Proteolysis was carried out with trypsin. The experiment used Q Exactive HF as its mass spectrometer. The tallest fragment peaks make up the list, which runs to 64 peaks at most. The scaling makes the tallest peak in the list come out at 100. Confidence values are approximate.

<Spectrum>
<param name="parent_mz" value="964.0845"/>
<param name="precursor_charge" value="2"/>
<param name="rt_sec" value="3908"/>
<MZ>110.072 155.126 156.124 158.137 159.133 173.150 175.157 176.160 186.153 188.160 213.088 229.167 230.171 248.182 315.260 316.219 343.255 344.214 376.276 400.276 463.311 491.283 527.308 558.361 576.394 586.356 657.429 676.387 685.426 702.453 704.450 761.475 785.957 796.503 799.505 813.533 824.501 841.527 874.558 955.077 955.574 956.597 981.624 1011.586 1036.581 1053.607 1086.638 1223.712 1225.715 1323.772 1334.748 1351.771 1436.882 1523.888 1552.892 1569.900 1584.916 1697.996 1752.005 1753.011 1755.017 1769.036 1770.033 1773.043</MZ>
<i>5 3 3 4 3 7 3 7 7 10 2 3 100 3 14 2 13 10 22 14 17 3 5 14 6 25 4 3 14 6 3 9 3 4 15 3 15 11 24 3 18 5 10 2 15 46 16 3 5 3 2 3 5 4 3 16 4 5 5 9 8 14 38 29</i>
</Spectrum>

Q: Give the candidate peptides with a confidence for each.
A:
1. (+229.16)-LGWVRPDLGQLSK(+229.16) (confidence 0.99)

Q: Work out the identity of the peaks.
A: {"int PD": 213.088, "tag ion": 230.171, "a1": 315.260, "b1": 343.255, "y1": 376.276, "b2": 400.276, "y2": 463.311, "b7++": 527.308, "a3": 558.361, "y3": 576.394, "b3": 586.356, "a4": 657.429, "b10++": 676.387, "b4": 685.426, "y4": 704.450, "y5": 761.475, "a5": 813.533, "b5-NH3": 824.501, "b5": 841.527, "y6": 874.558, "precursor-H2O++": 955.077, "precursor-NH3++": 955.574, "b7-NH3": 1036.581, "b7": 1053.607, "y8": 1086.638, "b9": 1223.712, "y9-NH3": 1225.715, "a10": 1323.772, "b10-NH3": 1334.748, "b10": 1351.771, "y12": 1584.916}

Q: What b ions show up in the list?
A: b1, b2, b3, b4, b5, b7, b9 and b10.